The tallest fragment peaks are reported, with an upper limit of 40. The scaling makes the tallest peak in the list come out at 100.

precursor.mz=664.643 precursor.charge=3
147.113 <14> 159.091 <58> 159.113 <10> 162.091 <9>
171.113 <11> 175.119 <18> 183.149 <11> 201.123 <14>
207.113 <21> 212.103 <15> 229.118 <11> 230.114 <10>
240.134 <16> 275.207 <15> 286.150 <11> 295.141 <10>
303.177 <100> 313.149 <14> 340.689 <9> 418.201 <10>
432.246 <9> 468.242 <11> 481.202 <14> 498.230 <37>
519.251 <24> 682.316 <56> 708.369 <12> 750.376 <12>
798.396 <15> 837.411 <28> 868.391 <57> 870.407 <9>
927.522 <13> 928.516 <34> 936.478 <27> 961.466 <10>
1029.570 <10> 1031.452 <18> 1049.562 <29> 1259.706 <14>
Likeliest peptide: EKIDPTNYYWYTDQR (very high)
Chemical formula: C91H126N22O29
Theoretical neutral mass: 1990.9061 Da
Intensity explained: 55%
Cleavages seen: 8 of 14
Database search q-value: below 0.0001
Protein's organism: Dreissena polymorpha
Measured neutral mass: 1990.907 Da
Fragment ions: 175.119: y1, 303.177: y2, 418.201: y3, 519.251: y4, 682.316: y5, 868.391: y6, 1031.452: y7, 798.396: b7, 961.466: b8, 286.150: y2-NH3, 240.134: b2-H2O, 468.242: b4-H2O, 201.123: int ID-CO, 229.118: int ID, 295.141: int PTN-H2O, 313.149: int PTN, 159.091: Imm-W
Probably co-isolated: FSPNTANPIIVSSSWDKK, 3+, precursor 664.34. Ions: 147.113: y1, 275.207: y2, 750.376: y6, 837.411: y7, 936.478: y8, 1049.562: y9, 1259.706: y11

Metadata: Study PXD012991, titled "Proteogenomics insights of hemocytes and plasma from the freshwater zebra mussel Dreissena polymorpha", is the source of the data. The sample was taken from Dreissena polymorpha. Proteins were digested with trypsin. Data were collected on Q Exactive.